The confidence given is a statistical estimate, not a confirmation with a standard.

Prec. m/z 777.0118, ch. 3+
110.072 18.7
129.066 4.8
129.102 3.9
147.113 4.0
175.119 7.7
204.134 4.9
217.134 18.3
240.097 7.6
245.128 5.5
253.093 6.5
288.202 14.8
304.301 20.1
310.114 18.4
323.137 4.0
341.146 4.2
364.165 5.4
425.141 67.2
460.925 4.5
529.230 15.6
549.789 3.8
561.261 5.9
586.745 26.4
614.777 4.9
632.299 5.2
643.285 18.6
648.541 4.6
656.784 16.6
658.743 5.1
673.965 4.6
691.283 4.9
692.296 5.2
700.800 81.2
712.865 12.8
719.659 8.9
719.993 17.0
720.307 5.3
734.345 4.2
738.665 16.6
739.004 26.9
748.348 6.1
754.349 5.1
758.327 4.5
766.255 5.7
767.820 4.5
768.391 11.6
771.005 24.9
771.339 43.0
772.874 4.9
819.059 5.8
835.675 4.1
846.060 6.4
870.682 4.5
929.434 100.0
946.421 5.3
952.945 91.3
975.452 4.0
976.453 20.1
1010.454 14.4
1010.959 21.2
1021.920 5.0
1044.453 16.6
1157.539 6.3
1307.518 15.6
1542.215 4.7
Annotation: 175.119 -> y1 +R, 288.202 -> y2 +L, 929.434 -> y8, 1044.453 -> y9 +D, 1157.539 -> y10 +L, 952.945 -> y17^2, 1010.454 -> y18^2 +D, 719.659 -> y19^3 +H, 738.665 -> y20^3 +G, 310.114 -> b3 +N(+0.98)GH, 425.141 -> b4 +D, 529.230 -> b10^2, 586.745 -> b11^2 +D, 643.285 -> b12^2 +L, 700.800 -> b13^2 +D, 771.005 -> p-H2O^3, 771.339 -> p-NH3^3, 253.093 -> int. HD, 110.072 -> H immonium, 719.993 -> y19^3 iso1, 739.004 -> y20^3 iso1, 1010.959 -> y18^2 iso1
Sequences that fit: {"N(+0.98)GHDPGRGHQDLDPDNEGELR": "probable"}
Mods: deamidation on N1
Calculated monoisotopic mass: 2328.0115 Da
Precursor mass error: +0.9 ppm
Explained intensity: 70%
Protein match: Zinc transporter ZIP10 (SLC39A10, Q9ULF5)
Order not fixed by the main ion series: P5-Q10, P14-E19

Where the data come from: Sample species: Homo sapiens. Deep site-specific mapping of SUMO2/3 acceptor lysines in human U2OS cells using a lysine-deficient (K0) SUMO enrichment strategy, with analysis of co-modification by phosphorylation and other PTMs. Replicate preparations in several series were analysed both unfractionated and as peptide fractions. Sample conditions: strain: U2OS; material: cells; method: Q Exactive HF. Enzyme: trypsin. The fragments were produced by HCD.